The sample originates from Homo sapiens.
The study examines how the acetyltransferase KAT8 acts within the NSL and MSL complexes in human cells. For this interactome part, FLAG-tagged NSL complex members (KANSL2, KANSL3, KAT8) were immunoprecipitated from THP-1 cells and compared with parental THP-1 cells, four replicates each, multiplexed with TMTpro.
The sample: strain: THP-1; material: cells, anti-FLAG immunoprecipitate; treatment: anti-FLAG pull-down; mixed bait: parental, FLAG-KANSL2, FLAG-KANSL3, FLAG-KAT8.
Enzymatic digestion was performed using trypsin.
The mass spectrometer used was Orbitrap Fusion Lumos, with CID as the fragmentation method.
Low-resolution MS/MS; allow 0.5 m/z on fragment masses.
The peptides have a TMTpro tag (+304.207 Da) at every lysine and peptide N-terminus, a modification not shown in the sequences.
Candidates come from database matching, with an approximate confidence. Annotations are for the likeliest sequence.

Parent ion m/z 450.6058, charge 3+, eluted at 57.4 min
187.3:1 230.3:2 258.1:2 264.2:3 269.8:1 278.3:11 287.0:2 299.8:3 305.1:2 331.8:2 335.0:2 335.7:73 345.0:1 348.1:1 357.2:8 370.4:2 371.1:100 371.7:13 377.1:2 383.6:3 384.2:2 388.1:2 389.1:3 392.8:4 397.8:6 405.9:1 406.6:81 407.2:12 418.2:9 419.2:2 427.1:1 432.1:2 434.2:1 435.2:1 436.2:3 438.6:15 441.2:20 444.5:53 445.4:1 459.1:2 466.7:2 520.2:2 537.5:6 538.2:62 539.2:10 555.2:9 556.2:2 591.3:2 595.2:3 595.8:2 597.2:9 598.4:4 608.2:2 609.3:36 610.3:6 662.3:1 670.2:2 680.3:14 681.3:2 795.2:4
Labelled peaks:
278.3: b2²⁺
305.1: y3²⁺
335.7: b3²⁺
371.1: b4²⁺
389.1: y5-H2O²⁺
406.6: b5²⁺
418.2: b1
419.2: b1+i
441.2: b6-H2O²⁺
444.5: parent-H2O³⁺
538.2: y2
539.2: y2+i
555.2: b2
556.2: b2+i
591.3: y3-H2O
609.3: y3
610.3: y3+i
670.2: b3
680.3: y4
681.3: y4+i
795.2: y5
Likeliest peptide: LHDAASK (confidence 99%)
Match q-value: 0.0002
Source protein: Kinesin-like protein KIF11 (KIF11, P52732)
Location: 492-498
Taxon: Homo sapiens
Observed mass: 1348.796 Da
Order taken from the database: S6-K7